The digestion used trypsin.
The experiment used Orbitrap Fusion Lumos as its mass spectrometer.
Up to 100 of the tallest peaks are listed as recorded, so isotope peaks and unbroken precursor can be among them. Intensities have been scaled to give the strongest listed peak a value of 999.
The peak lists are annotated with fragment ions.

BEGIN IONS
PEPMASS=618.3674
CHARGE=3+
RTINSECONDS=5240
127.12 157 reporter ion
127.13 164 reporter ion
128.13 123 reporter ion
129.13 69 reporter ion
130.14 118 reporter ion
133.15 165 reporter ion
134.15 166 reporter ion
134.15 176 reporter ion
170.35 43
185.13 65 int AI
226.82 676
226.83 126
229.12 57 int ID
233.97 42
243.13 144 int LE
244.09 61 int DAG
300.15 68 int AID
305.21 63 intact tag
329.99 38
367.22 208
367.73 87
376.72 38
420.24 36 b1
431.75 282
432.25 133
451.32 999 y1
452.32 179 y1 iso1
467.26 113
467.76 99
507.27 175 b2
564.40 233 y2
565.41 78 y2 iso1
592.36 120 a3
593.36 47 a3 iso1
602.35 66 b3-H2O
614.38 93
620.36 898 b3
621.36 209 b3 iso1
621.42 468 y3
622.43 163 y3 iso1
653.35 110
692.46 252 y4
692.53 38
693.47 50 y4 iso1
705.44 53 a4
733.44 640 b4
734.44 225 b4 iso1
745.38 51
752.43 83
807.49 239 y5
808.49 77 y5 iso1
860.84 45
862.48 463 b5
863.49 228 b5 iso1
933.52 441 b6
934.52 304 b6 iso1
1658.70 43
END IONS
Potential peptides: {"(+304.21)-DSILEAIDAGIK(+304.21)": 0.99}
Calculated mass: 1852.0803 Da
Mass error: +0.1 ppm
Bond coverage: 11 of 11
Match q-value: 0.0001
Precursor neutral mass: 1852.080 Da
Order not shown by the fragments: none